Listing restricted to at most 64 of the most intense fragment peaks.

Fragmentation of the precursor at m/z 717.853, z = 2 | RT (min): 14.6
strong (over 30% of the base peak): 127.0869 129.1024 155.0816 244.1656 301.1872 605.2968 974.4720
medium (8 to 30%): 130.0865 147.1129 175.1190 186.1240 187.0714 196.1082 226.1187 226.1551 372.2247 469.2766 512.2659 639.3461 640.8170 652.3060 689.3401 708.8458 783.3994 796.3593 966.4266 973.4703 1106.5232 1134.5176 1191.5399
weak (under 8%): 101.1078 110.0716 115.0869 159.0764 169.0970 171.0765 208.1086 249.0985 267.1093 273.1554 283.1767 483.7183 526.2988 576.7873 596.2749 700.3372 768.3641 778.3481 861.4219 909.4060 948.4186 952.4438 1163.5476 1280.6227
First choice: GAGPSGPQGP(ox)SGAPGPK
ID confidence: 35%
Other possibilities: GAGPSGPQGP(ox)SGPAGPK 35%
These differ by one swap of neighbours.
Observed mass: 1433.691 Da
Peak assignments (best match): y1-18 = 129.10 | y3 = 301.19 | y2 = 244.17 | b15 = 1191.54 | b12 = 966.43 | precursor-18(2+) = 708.85 | y2-18 = 226.16 | b14 = 1134.52 | y1 = 147.11 | a14 = 1106.52 | y9 = 783.40 | b8 = 652.31 | y5 = 469.28 | y16(2+) = 689.34 | y1-17 = 130.09 | int(AGP) = 226.12 | b11 = 909.41 | y6 = 526.30 | y3-18 = 283.18 | y13(2+) = 576.79 | imm K = 101.11 | a15 = 1163.55 | b12-18 = 948.42

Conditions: The peptides come from proteins digested with trypsin. Measured on Q Exactive.